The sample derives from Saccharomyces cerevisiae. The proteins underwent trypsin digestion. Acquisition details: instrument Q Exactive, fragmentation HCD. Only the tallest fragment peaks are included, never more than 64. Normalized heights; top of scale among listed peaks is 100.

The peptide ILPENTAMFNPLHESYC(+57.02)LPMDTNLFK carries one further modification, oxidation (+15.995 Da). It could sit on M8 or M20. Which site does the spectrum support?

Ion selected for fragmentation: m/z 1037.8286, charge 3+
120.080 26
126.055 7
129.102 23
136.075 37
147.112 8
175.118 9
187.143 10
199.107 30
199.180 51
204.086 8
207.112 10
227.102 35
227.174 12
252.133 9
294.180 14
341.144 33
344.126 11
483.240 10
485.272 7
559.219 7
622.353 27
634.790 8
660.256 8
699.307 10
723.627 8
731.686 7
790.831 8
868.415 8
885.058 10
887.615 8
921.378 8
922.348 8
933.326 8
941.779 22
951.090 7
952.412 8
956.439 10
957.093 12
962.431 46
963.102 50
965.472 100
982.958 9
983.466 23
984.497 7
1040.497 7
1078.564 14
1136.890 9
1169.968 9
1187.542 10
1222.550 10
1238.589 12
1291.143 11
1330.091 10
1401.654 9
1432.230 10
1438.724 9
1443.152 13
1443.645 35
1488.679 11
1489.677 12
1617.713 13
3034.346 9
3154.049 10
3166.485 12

Ion evidence (y8 at 965.472, y9 at 1078.564 and y13 at 1617.713) fits M8, not M20. ILPENTAM(+15.99)FNPLHESYC(+57.02)LPMDTNLFK, with M8 as the site.

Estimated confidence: 0.99
Annotated peaks:
147.11  y1
294.18  y2
622.35  y5
868.42  y7
965.47  y8
483.24  y8(2+)
1078.56  y9
1238.59  y10
1401.65  y11
1488.68  y12
1617.71  y13
982.96  y16(2+)
1222.55  y20(2+)
1330.09  y22(2+)
1443.15  y24(2+)
962.43  y24(3+)
227.17  b2
129.10  y1-H2O
199.18  a2
341.14  internal PEN
344.13  internal PMD
559.22  internal PMDTN
120.08  immonium F
136.08  immonium Y
1443.65  y24(2+) isotope
1489.68  y12 isotope